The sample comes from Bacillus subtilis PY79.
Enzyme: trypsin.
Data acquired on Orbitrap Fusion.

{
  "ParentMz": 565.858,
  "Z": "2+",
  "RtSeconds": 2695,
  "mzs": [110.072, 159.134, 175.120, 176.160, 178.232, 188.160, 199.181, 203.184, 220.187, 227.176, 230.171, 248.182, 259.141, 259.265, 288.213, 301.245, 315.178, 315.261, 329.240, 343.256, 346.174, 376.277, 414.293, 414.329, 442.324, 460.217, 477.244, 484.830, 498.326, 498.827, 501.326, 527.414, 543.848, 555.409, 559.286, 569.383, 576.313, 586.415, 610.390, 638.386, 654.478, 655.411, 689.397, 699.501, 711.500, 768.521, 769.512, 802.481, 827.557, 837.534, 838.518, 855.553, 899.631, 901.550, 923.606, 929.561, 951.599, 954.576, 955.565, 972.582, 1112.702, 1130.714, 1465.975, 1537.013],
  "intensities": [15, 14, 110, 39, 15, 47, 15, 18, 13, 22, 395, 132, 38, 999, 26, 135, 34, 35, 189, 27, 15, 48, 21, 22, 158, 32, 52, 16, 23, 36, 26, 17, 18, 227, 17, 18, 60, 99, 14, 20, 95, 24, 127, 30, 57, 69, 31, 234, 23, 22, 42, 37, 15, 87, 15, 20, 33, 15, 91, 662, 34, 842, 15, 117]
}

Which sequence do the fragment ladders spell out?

From precursor m/z 565.858 and charge 2+, the neutral mass comes to 1129.701 Da.

We read the y series from the C-terminus, starting from water plus a proton (19.018):
y1 175.120: +156.102 = R
y ion 477.244: +302.124 = a stretch that the mass alone does not identify
y ion 576.313: +99.069 = V
y ion 689.397: +113.084 = L/I
y ion 802.481: +113.084 = L/I
Last y ion to whole peptide (MH+): 328.23 = V with the terminal +229.16

b fragments, read from the N-terminus, starting with one proton (1.007):
b1 329.240: +328.233 = V with the terminal +229.16
b2 442.324: +113.084 = L/I
b3 555.409: +113.085 = L/I
b4 654.478: +99.069 = V
b5 711.500: +57.022 = G
b6 768.521: +57.021 = G
b7 855.553: +87.032 = S
The gap from the last b ion to the whole peptide (MH+, less water) is 257.15, which corresponds to a gap that may be R + T (this step gives no order)

Between the cleavages of b 855.553 and y 175.120, by the precursor mass: 101.04 = T

matched_peptide = (+229.16)-VILVGGSTR; calculated_mass = 1129.702 Da. These steps cannot tell L from I.

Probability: 0.99
Peak identities: 175.12 (y(1)), 230.17 (intact tag), 259.14 (y(2)-NH3), 301.25 (a(1)), 329.24 (b(1)), 346.17 (y(3)-NH3), 414.33 (a(2)), 442.32 (b(2)), 460.22 (y(5)-NH3), 477.24 (y(5)), 527.41 (a(3)), 555.41 (b(3)), 559.29 (y(6)-NH3), 576.31 (y(6)), 654.48 (b(4)), 689.40 (y(7)), 711.50 (b(5)), 768.52 (b(6)), 802.48 (y(8)), 827.56 (a(7)), 855.55 (b(7)), 1130.71 (precursor)